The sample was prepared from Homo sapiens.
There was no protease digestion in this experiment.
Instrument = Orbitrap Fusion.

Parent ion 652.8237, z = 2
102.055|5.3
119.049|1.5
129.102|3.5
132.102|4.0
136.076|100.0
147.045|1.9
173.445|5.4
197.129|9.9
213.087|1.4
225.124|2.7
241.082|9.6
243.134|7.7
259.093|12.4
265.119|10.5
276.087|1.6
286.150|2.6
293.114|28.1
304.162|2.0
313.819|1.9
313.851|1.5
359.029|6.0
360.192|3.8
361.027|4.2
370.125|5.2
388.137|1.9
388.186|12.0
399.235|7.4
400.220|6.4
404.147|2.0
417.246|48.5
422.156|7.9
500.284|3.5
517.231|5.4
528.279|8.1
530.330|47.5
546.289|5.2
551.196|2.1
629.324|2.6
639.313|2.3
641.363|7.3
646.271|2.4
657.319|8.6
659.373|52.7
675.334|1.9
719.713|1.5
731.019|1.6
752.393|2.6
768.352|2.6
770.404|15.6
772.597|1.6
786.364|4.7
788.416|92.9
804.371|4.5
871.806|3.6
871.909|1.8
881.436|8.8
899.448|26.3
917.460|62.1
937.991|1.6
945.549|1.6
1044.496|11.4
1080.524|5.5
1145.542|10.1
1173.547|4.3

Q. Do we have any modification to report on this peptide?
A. Yes, the peptide carries cyclisation to pyroglutamate on the N-terminus.

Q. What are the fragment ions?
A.
mz,ion
132.102,y1
417.246,y3
530.330,y4
659.373,y5
788.416,y6
917.460,y7
1080.524,y8
225.124,b2
388.186,b3
517.231,b4
646.271,b5
1044.496,b8
1173.547,b9
243.134,y2-H2O
399.235,y3-H2O
400.220,y3-NH3
641.363,y5-H2O
770.404,y6-H2O
899.448,y7-H2O
197.129,a2
360.192,a3
1145.542,a9
241.082,int EE-H2O
259.093,int EE
265.119,int YE-CO
286.150,int RE
293.114,int YE
370.125,int EEE-H2O
388.137,int EEE
404.147,int YEE-H2O
422.156,int YEE
528.279,int EEIR
551.196,int YEEE
102.055,Imm-E
136.076,Imm-Y

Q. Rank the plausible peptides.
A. (-17.03)-QLYEEEIREL
Conf.: 0.99
Other candidates: none close

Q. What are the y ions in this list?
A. y1, y3, y4, y5, y6, y7 and y8.